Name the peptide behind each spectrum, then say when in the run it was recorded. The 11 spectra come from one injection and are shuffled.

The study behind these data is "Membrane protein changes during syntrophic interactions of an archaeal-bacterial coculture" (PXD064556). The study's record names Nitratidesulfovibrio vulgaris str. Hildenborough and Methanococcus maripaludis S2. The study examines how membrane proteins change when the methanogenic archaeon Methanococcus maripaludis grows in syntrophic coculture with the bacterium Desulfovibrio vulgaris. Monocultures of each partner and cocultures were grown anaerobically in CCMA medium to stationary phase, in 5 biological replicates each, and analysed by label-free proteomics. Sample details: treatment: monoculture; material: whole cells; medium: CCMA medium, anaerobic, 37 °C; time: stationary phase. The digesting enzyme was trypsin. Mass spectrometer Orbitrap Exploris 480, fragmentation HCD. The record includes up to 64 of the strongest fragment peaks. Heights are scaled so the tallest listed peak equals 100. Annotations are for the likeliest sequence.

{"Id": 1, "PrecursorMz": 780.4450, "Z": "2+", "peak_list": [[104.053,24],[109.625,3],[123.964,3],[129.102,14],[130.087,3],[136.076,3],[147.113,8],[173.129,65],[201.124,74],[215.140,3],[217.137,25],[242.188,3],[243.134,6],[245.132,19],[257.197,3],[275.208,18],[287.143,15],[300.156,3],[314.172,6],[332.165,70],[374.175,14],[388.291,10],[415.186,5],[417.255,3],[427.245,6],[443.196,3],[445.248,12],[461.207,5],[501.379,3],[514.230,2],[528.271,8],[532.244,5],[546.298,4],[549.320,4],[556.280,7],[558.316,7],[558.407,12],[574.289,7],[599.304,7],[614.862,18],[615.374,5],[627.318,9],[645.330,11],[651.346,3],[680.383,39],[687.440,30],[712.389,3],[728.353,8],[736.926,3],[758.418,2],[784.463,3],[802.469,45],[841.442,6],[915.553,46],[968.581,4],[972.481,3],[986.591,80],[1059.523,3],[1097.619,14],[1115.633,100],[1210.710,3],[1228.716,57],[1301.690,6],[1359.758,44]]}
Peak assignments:
* 147.113 = y1 +K
* 275.208 = y2 +K
* 388.291 = y3 +I
* 501.379 = y4 +L
* 687.440 = y6 +EG
* 802.469 = y7 +D
* 915.553 = y8 +I
* 986.591 = y9 +A
* 1115.633 = y10 +E
* 558.316 = y10^2
* 1228.716 = y11 +L
* 614.862 = y11^2
* 1359.758 = y12 +M
* 680.383 = y12^2
* 736.926 = y13^2 +I
* 201.124 = b2 +SI
* 332.165 = b3 +M
* 445.248 = b4 +L
* 574.289 = b5 +E
* 645.330 = b6 +A
* 758.418 = b7 +I
* 129.102 = y1-H2O
* 130.087 = y1-NH3
* 257.197 = y2-H2O
* 784.463 = y7-H2O
* 968.581 = y9-H2O
* 1097.619 = y10-H2O
* 549.320 = y10-H2O^2
* 1210.710 = y11-H2O
* 556.280 = b5-H2O
* 627.318 = b6-H2O
* 173.129 = a2
* 417.255 = a4
* 546.298 = a5
* 215.140 = int LE-CO
* 217.137 = int IM-CO
* 242.188 = int IK
* 243.134 = int LE
* 245.132 = int IM
* 300.156 = int AID
* 314.172 = int LEA
* 374.175 = int MLE
* 415.186 = int IDEG
* 104.053 = imm M
Candidate sequences: {"SIMLEAIDEGLIKK": "99%"}
RT: 33.8 min

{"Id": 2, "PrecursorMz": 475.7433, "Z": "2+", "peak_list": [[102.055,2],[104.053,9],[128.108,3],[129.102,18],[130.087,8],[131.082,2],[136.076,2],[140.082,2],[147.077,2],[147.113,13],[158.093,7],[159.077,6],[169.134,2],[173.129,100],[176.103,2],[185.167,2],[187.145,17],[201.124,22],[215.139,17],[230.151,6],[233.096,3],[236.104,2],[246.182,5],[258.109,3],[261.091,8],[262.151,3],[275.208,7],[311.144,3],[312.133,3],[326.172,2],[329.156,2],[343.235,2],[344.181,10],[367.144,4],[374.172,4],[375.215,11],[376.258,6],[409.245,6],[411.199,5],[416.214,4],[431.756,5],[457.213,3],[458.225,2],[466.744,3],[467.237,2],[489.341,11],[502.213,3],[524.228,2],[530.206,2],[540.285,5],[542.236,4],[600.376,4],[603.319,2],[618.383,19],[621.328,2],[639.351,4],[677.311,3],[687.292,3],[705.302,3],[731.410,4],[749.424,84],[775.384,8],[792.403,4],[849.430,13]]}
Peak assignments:
* 147.113 = y1 +K
* 246.182 = y2 +V
* 409.245 = y3 +Y
* 540.285 = y4 +M
* 639.351 = y5 +V
* 792.403 = y6 +H[Oxidation]
* 849.430 = y7 +G
* 159.077 = b2 +TG
* 312.133 = b3 +H[Oxidation]
* 411.199 = b4 +V
* 542.236 = b5 +M
* 705.302 = b6 +Y
* 129.102 = y1-H2O
* 130.087 = y1-NH3
* 775.384 = y6-NH3
* 524.228 = b5-H2O
* 687.292 = b6-H2O
* 131.082 = a2
* 677.311 = a6
* 104.053 = imm M
* 136.076 = imm Y
Candidate sequences: {"TGH[Oxidation]VMYVK": "99%"}
Probably mixed in: SIMELTKK [z=2] - b2 201.124, y2 275.208, y3 376.258, y4 489.341, y5 618.383, y6 749.424
RT: 14.7 min

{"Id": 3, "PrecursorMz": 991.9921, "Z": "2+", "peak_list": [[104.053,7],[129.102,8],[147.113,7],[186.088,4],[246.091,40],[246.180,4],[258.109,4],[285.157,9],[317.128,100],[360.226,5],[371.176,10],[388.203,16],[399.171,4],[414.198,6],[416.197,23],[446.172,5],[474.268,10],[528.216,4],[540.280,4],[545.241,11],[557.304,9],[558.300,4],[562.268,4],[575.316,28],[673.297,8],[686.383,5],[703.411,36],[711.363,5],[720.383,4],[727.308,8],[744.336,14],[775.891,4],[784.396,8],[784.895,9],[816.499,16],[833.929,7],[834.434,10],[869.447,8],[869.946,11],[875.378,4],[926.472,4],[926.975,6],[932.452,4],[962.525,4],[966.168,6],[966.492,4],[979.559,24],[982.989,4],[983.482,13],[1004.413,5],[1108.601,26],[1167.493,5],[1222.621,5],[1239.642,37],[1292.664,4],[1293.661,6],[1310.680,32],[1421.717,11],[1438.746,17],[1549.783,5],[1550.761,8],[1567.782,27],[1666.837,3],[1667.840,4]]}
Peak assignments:
* 147.113 = y1 +K
* 246.180 = y2 +V
* 360.226 = y3 +N
* 474.268 = y4 +N
* 575.316 = y5 +T
* 703.411 = y6 +K
* 816.499 = y7 +I
* 979.559 = y8 +Y
* 1108.601 = y9 +E
* 1239.642 = y10 +M
* 1310.680 = y11 +A
* 1438.746 = y12 +Q
* 1567.782 = y13 +E
* 784.396 = y13^2
* 1666.837 = y14 +V
* 833.929 = y14^2
* 869.447 = y15^2 +A
* 926.472 = y16^2 +N
* 246.091 = b2 +MN
* 317.128 = b3 +A
* 416.197 = b4 +V
* 545.241 = b5 +E
* 673.297 = b6 +Q
* 744.336 = b7 +A
* 875.378 = b8 +M
* 1004.413 = b9 +E
* 1167.493 = b10 +Y
* 129.102 = y1-H2O
* 557.304 = y5-H2O
* 686.383 = y6-NH3
* 962.525 = y8-NH3
* 1222.621 = y10-NH3
* 1292.664 = y11-H2O
* 1293.661 = y11-NH3
* 1421.717 = y12-NH3
* 711.363 = y12-NH3^2
* 1549.783 = y13-H2O
* 1550.761 = y13-NH3
* 399.171 = b4-NH3
* 528.216 = b5-NH3
* 727.308 = b7-NH3
* 388.203 = a4
* 982.989 = precursor-H2O^2
* 983.482 = precursor-NH3^2
* 186.088 = int NA
* 258.109 = int EQ
* 285.157 = int NAV
* 414.198 = int NAVE
* 104.053 = imm M
* 784.895 = y13^2 isotope
* 834.434 = y14^2 isotope
* 869.946 = y15^2 isotope
* 926.975 = y16^2 isotope
* 1667.840 = y14 isotope
Candidate sequences: {"MNAVEQAMEYIKTNNVK": "99%"}
RT: 36.6 min

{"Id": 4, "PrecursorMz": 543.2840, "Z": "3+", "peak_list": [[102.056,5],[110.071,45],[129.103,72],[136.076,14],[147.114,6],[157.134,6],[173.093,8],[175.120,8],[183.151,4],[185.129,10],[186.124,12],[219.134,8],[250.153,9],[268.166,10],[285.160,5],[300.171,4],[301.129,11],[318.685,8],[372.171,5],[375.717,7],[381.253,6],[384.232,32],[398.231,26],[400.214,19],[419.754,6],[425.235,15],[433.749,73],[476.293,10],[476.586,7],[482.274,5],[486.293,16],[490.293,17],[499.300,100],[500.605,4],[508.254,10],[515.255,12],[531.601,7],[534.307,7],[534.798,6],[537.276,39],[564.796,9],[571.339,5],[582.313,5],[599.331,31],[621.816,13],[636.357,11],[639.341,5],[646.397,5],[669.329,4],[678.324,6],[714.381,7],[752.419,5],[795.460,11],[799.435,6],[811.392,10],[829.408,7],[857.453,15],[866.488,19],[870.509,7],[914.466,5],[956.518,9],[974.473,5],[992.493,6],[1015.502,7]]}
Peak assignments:
* 175.120 = y1 +R
* 499.300 = y4 +PQV
* 250.153 = y4^2
* 636.357 = y5 +H
* 318.685 = y5^2
* 799.435 = y6 +Y
* 400.214 = y6^2
* 1015.502 = y8 +TD
* 508.254 = y8^2
* 564.796 = y9^2 +L
* 621.816 = y10^2 +N
* 476.586 = y12^3 +GK
* 714.381 = b7
* 829.408 = b8 +D
* 482.274 = y4-NH3
* 811.392 = b8-H2O
* 974.473 = b9-H2O
* 102.056 = a1
* 173.093 = a2
* 537.276 = precursor-H2O^3
* 110.071 = imm H
* 136.076 = imm Y
Candidate sequences: {"EAGKNLTDYHPQVR": "90%"}
RT: 13.1 min

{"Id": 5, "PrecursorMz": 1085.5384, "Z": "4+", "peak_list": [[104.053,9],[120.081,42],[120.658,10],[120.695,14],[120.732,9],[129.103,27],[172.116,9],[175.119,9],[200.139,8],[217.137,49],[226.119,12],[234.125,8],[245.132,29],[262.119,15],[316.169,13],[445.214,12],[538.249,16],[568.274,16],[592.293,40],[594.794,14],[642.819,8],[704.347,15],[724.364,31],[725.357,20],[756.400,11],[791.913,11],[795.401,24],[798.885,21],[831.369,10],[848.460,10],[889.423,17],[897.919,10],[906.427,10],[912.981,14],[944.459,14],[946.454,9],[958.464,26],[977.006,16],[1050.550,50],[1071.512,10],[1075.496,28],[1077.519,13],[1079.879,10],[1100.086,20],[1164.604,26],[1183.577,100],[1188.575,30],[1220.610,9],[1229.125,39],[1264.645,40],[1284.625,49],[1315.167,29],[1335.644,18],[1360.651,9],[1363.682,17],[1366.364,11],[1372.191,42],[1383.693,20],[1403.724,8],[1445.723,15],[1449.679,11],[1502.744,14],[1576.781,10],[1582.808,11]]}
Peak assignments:
* 175.119 = y1 +R
* 568.274 = y4 +TYE
* 724.364 = y6 +GV
* 795.401 = y7 +A
* 958.464 = y8 +Y
* 1183.577 = y10 +PQ
* 592.293 = y10^2
* 1284.625 = y11 +T
* 642.819 = y11^2
* 1383.693 = y12 +V
* 756.400 = y13^2 +K
* 1582.808 = y14 +A
* 791.913 = y14^2
* 848.460 = y15^2 +I
* 912.981 = y16^2 +E
* 977.006 = y17^2 +Q
* 1050.550 = y18^2 +F
* 1100.086 = y19^2 +V
* 1164.604 = y20^2 +E
* 1229.125 = y21^2 +E
* 1264.645 = y22^2 +A
* 1315.167 = y23^2 +T
* 1372.191 = y24^2 +N
* 1445.723 = y25^2 +F
* 1502.744 = y26^2 +N
* 245.132 = b2 +ML
* 316.169 = b3 +A
* 445.214 = b4 +E
* 704.347 = b6 +KM
* 889.423 = b8 +GQ
* 946.454 = b9 +G
* 1075.496 = b10 +E
* 538.249 = b10^2
* 1188.575 = b11 +L
* 594.794 = b11^2
* 1335.644 = b12 +F
* 1449.679 = b13 +N
* 725.357 = b13^2
* 798.885 = b14^2 +F
* 906.427 = b16^2 +NT
* 1220.610 = y21-NH3^2
* 1363.682 = y24-NH3^2
* 897.919 = b16-NH3^2
* 217.137 = a2
* 200.139 = int AK
* 226.119 = int PQ
* 234.125 = int FN-CO
* 262.119 = int FN
* 104.053 = imm M
* 120.081 = imm F
Candidate sequences: {"MLAEKMGQGELFNFNTAEEVFQEIAKVTPQYAGVTYER": "99%"}
RT: 53.5 min

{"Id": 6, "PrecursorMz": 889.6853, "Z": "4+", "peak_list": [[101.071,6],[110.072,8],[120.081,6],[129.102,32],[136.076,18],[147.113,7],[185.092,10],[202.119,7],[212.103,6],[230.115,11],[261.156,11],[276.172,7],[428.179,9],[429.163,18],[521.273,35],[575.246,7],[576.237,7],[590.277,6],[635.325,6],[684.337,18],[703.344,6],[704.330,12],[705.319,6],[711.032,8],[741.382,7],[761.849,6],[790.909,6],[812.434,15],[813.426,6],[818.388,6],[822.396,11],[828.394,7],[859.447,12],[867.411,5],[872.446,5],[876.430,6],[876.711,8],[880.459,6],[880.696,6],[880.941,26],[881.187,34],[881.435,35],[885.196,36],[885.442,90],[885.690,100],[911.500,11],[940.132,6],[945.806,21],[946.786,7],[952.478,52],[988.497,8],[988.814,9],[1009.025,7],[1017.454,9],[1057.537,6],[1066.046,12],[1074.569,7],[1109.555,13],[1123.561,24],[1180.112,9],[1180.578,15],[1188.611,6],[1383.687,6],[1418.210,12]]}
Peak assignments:
* 147.113 = y1 +K
* 261.156 = y2 +N
* 521.273 = y4 +PY
* 684.337 = y5 +Y
* 812.434 = y6 +K
* 911.500 = y7 +V
* 1074.569 = y8 +Y
* 1188.611 = y9 +N
* 741.382 = y12^2 +VGH
* 790.909 = y13^2 +V
* 859.447 = y14^2 +H
* 952.478 = y16^2 +GE
* 635.325 = y16^3
* 1009.025 = y17^2 +I
* 1066.046 = y18^2 +N
* 711.032 = y18^3
* 1123.561 = y19^2 +D
* 1180.112 = y20^2 +L
* 1418.210 = y24^2
* 945.806 = y24^3
* 988.497 = y25^3 +K
* 1109.555 = y28^3 +TDF
* 230.115 = b2 +QT
* 129.102 = y1-H2O
* 1057.537 = y8-NH3
* 212.103 = b2-H2O
* 428.179 = b4-H2O
* 429.163 = b4-NH3
* 575.246 = b5-H2O
* 576.237 = b5-NH3
* 703.344 = b6-H2O
* 704.330 = b6-NH3
* 1017.454 = b9-NH3
* 590.277 = b10-H2O^2
* 761.849 = b13-NH3^2
* 818.388 = b14-NH3^2
* 101.071 = a1
* 202.119 = a2
* 885.196 = precursor-H2O^4
* 885.442 = precursor-NH3^4
* 185.092 = int PS
* 276.172 = int FK
* 110.072 = imm H
* 120.081 = imm F
* 136.076 = imm Y
* 885.690 = precursor-NH3^4 isotope
Candidate sequences: {"QTTDFKPSEYLDNIGEHVVGHNYVKYPYNK": "99%"}
RT: 30.8 min

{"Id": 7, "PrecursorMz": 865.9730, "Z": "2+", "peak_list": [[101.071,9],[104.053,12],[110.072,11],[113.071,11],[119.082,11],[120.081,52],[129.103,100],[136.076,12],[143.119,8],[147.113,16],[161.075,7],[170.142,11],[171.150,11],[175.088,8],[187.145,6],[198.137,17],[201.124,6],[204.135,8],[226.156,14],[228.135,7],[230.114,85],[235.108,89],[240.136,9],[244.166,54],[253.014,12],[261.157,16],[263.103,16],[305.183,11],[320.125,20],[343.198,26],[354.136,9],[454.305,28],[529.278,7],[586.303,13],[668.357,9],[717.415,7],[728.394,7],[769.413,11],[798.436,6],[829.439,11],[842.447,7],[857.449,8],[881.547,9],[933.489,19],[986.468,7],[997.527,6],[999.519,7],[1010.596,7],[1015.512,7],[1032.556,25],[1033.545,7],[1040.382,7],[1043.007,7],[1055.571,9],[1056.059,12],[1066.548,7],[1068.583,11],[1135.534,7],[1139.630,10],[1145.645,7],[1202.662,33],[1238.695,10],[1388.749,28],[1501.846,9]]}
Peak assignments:
* 261.157 = y2 +KN
* 717.415 = y6
* 933.489 = y8 +SE
* 1032.556 = y9 +V
* 1145.645 = y10 +I
* 1202.662 = y11 +G
* 1388.749 = y12 +W
* 1501.846 = y13 +I
* 230.114 = b2 +TQ
* 343.198 = b3 +I
* 529.278 = b4 +W
* 586.303 = b5 +G
* 829.439 = y7-NH3
* 857.449 = precursor-NH3^2
* 101.071 = imm Q
Candidate sequences: {"TQIWGIVSELETIKN": "99%"}
RT: 46.2 min

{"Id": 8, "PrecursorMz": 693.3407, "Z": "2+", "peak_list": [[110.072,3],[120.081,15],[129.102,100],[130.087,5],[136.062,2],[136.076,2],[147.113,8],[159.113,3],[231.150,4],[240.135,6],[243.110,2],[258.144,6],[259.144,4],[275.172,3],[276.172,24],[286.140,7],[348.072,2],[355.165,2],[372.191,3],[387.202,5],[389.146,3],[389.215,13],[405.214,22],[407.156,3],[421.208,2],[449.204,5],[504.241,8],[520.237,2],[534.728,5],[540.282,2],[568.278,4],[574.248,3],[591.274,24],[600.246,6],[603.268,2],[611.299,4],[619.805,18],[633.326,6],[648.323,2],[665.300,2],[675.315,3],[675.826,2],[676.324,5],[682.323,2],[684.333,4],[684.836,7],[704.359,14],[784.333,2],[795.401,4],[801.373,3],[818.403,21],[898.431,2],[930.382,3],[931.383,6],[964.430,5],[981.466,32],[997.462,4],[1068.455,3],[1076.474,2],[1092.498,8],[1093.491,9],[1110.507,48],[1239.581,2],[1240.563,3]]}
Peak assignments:
* 147.113 = y1 +K
* 275.172 = y2 +Q
* 389.215 = y3 +N
* 504.241 = y4 +D
* 591.274 = y5 +S
* 704.359 = y6 +L
* 818.403 = y7 +N
* 981.466 = y8 +Y
* 1110.507 = y9 +E
* 619.805 = y10^2 +K
* 276.172 = b2 +FK
* 405.214 = b3 +E
* 568.278 = b4 +Y
* 682.323 = b5 +N
* 795.401 = b6 +L
* 997.462 = b8 +SD
* 129.102 = y1-H2O
* 130.087 = y1-NH3
* 258.144 = y2-NH3
* 372.191 = y3-NH3
* 574.248 = y5-NH3
* 801.373 = y7-NH3
* 964.430 = y8-NH3
* 1092.498 = y9-H2O
* 259.144 = b2-NH3
* 387.202 = b3-H2O
* 665.300 = b5-NH3
* 1093.491 = b9-H2O
* 540.282 = a4
* 684.333 = precursor-H2O^2
* 243.110 = int NQ
* 389.146 = int EYN-H2O
* 407.156 = int EYN
* 421.208 = int KEY
* 120.081 = imm F
* 136.076 = imm Y
* 684.836 = precursor-H2O^2 isotope
Candidate sequences: {"FKEYNLSDNQK": "99%"}
RT: 14.4 min

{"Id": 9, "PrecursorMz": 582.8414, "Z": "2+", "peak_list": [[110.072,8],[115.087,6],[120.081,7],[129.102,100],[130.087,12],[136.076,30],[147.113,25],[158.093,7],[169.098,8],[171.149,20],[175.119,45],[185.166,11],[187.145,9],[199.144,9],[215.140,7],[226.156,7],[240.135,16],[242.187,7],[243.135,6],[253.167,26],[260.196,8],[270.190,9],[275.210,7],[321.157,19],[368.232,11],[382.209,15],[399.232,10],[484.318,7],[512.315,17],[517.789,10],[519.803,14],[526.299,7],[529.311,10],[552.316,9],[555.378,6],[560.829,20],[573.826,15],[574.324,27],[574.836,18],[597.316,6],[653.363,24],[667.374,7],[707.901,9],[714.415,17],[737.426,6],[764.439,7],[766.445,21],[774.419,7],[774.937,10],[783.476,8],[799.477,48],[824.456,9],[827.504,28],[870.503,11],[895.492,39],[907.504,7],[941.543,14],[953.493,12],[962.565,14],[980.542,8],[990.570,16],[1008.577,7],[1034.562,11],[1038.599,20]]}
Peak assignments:
* 175.119 = y1 +R
* 552.316 = y4 +TIY
* 653.363 = y5 +T
* 766.445 = y6 +I
* 895.492 = y7 +E
* 526.299 = y8^2 +R
* 270.190 = b2 +LR
* 399.232 = b3 +E
* 512.315 = b4 +I
* 714.415 = b6 +TT
* 827.504 = b7 +I
* 990.570 = b8 +Y
* 158.093 = y1-NH3
* 321.157 = y2-NH3
* 1034.562 = y8-NH3
* 517.789 = y8-NH3^2
* 253.167 = b2-NH3
* 382.209 = b3-NH3
* 962.565 = a8
* 573.826 = precursor-H2O^2
* 574.324 = precursor-NH3^2
* 187.145 = int IT-CO
* 215.140 = int IT
* 243.135 = int EI
* 136.076 = imm Y
Candidate sequences: {"LREITTIYR": "99%"}
RT: 18.6 min

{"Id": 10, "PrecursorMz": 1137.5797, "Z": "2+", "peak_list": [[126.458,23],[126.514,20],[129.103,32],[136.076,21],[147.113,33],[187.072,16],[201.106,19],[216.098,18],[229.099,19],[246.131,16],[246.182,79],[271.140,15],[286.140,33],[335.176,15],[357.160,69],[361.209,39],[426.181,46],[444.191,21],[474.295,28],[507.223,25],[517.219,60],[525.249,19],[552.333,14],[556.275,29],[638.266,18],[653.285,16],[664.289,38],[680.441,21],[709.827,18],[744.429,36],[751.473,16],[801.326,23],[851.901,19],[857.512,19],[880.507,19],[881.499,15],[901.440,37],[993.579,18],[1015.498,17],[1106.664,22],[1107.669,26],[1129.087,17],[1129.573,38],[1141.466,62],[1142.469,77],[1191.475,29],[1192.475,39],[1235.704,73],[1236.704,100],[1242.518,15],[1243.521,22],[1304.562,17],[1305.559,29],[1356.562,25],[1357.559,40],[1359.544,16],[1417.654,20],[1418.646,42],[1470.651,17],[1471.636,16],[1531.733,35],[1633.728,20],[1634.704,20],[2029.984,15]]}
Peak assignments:
* 147.113 = y1 +K
* 246.182 = y2 +V
* 361.209 = y3 +D
* 474.295 = y4 +I
* 744.429 = y7 +GNV
* 857.512 = y8 +I
* 517.219 = b4
* 664.289 = b5 +F
* 1191.475 = b10
* 1304.562 = b11 +I
* 1417.654 = b12 +I
* 129.103 = y1-H2O
* 271.140 = int GNV
* 1192.475 = b10 isotope
Candidate sequences: {"MRNDFPEEGDIIIGNVIDVK": "99%"}
Probably mixed in: DAVAQAKPVLLEPMQSVYINTPQDYMGDGMK [z=3] - b2 187.072, b3 286.140, y3 335.176, y5 507.223, b6 556.275, y6 638.266, y7 801.326, b10 993.579, b11 1106.664, y10 1141.466, b12 1235.704, y11 1242.518, y12 1356.562
RT: 38.4 min

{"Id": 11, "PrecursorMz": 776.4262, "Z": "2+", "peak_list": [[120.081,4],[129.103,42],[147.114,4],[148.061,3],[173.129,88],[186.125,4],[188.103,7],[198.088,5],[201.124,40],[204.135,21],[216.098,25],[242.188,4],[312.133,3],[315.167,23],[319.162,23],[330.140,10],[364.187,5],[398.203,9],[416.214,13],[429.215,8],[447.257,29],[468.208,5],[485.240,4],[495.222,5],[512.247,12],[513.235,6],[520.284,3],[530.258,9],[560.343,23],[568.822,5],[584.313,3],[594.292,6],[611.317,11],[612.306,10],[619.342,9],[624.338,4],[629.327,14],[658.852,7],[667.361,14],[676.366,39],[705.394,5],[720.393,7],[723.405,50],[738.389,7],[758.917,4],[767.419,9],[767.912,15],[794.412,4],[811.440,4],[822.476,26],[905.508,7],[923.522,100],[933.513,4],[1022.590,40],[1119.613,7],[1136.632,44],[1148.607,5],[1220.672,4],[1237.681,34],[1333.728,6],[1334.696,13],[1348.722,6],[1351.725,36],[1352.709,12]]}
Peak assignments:
* 147.114 = y1 +K
* 204.135 = y2 +G
* 319.162 = y3 +D
* 447.257 = y4 +K
* 560.343 = y5 +L
* 723.405 = y6 +Y
* 822.476 = y7 +V
* 923.522 = y8 +T
* 1022.590 = y9 +V
* 1136.632 = y10 +N
* 568.822 = y10^2
* 1237.681 = y11 +T
* 619.342 = y11^2
* 1351.725 = y12 +N
* 676.366 = y12^2
* 201.124 = b2 +SI
* 315.167 = b3 +N
* 416.214 = b4 +T
* 530.258 = b5 +N
* 629.327 = b6 +V
* 1348.722 = b12
* 129.103 = y1-H2O
* 186.125 = y2-H2O
* 705.394 = y6-H2O
* 905.508 = y8-H2O
* 1119.613 = y10-NH3
* 1334.696 = y12-NH3
* 667.361 = y12-H2O^2
* 398.203 = b4-H2O
* 512.247 = b5-H2O
* 513.235 = b5-NH3
* 611.317 = b6-H2O
* 612.306 = b6-NH3
* 811.440 = b8-H2O
* 173.129 = a2
* 767.419 = precursor-H2O^2
* 767.912 = precursor-NH3^2
* 188.103 = int NT-CO
* 198.088 = int NT-H2O
* 216.098 = int NT
* 242.188 = int LK
* 312.133 = int NTN-H2O
* 330.140 = int NTN
* 364.187 = int TVY
Candidate sequences: {"SINTNVTVYLKDGK": "99%"}
RT: 24.8 min